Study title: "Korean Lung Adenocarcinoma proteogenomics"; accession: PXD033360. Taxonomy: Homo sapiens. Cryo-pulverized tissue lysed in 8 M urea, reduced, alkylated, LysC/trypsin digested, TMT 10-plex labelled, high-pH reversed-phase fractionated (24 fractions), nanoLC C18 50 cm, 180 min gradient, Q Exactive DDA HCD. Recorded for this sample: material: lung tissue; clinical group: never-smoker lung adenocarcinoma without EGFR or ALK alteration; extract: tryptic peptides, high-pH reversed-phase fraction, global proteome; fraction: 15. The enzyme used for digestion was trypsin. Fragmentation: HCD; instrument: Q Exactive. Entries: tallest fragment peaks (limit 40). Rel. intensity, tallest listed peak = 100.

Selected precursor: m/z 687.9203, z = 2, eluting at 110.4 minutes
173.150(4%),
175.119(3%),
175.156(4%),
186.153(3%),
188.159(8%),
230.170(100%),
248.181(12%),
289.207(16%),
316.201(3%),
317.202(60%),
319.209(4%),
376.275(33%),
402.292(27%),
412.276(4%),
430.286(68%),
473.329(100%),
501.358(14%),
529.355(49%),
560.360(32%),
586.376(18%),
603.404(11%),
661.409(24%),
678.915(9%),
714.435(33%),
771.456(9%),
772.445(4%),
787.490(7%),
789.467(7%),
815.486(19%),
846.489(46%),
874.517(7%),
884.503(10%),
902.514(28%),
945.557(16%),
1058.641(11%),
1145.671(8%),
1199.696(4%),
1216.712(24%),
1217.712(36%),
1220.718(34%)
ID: [+229.1629]-SLVGQTSPK[+229.1629]
Probability correct: 99%
PTMs: a TMT 6/10/11-plex tag on the N-terminus and a TMT 6/10/11-plex tag on K9
Chemical formula: C55[13C]8H109N13[15N]2O18
Share of listed intensity explained: 82%
Source protein: Nucleolar protein 58 (NOP58, Q9Y2X3)
Order not shown by the fragments: none
Peak assignments:
| m/z | ion |
|---|---|
| 230.17 | tag ion |
| 289.21 | a1 |
| 317.20 | b1 |
| 376.28 | y1 |
| 402.29 | a2 |
| 412.28 | b2-H2O |
| 430.29 | b2 |
| 473.33 | y2 |
| 501.36 | a3 |
| 529.36 | b3 |
| 560.36 | y3 |
| 586.38 | b4 |
| 661.41 | y4 |
| 678.92 | precursor-H2O 2+ |
| 714.44 | b5 |
| 771.46 | y5-H2O |
| 772.45 | y5-NH3 |
| 787.49 | a6 |
| 789.47 | y5 |
| 815.49 | b6 |
| 846.49 | y6 |
| 874.52 | a7 |
| 884.50 | b7-H2O |
| 902.51 | b7 |
| 945.56 | y7 |
| 1058.64 | y8 |